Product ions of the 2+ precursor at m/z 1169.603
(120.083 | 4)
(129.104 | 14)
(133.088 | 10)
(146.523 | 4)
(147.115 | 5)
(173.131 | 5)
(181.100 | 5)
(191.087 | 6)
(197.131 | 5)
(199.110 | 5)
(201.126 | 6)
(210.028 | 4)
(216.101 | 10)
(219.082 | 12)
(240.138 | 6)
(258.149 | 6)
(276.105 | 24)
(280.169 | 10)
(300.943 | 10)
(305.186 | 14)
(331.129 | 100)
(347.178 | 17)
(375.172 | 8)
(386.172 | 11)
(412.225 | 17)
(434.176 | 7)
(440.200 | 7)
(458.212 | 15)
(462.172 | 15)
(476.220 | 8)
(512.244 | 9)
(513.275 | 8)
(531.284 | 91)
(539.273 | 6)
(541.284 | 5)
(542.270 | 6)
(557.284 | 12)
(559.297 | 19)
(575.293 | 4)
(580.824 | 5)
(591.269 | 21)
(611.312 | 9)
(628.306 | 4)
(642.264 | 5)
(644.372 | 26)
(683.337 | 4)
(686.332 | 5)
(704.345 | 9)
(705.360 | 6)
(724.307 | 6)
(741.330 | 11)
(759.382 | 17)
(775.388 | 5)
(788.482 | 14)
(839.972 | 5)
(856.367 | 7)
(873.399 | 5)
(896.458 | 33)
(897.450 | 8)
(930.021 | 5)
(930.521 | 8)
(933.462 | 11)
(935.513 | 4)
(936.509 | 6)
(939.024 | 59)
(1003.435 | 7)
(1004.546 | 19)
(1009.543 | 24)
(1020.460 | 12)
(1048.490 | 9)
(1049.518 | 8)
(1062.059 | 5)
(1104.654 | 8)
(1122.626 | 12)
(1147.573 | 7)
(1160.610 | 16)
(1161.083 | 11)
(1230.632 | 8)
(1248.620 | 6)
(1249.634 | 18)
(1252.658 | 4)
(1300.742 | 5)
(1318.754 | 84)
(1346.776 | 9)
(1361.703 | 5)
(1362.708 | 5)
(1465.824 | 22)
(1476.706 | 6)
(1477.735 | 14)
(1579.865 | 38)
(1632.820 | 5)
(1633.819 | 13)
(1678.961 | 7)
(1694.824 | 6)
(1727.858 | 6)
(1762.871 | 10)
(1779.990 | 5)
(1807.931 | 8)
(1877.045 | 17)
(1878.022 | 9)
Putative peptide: TNDMPTVNFPVIIHDIPEGTK - high, 99%
Molecular formula: C104H164N26O33S; Explained intensity: 61%; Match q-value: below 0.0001; Protein: YbhB/YbcL family Raf kinase inhibitor-like protein (KII88_00205, A0AB35FVS3); Protein positions: 26-46; Protein's organism: Leuconostoc gelidum; Stretches of unproven order: T1-N2, P10-V11, H14-D15, P17-E18, G19-T20
Fragment ions: Imm-F 120.083; y(1)-H2O 129.104; y(1) 147.115; internal-TV-CO 173.131; internal-PT-H2O 181.100; internal-PV 197.131; internal-PT 199.110; internal-TV 201.126; b(2) 216.101; y(3) 305.186; b(3) 331.129; internal-PTVN 412.225; a(4) 434.176; b(4) 462.172; y(5)-H2O 513.275; y(5) 531.284; internal-PTVNF 559.297; b(6)-H2O 642.264; y(6) 644.372; b(7)-H2O 741.330; y(15)^2 839.972; b(8)-NH3 856.367; y(8) 896.458; y(17)-H2O^2 930.021; y(17)-H2O^2 M+1 930.521; y(17)^2 939.024; b(9)-NH3 1003.435; y(18)^2 1004.546; y(9) 1009.543; b(9) 1020.460; y(19)^2 1062.059; y(10) 1122.626; parent-H2O^2 1160.610; parent-NH3^2 1161.083; y(12)-H2O 1300.742; y(12) 1318.754; y(13) 1465.824; y(14) 1579.865; y(16) 1779.990; b(16) 1807.931; y(17) 1877.045

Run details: The sample: material: bacterial cells; medium: meat simulation medium; time: exponential growth phase. Protease used: trypsin. Fragment spectra were generated by HCD and measured on Q Exactive HF-X.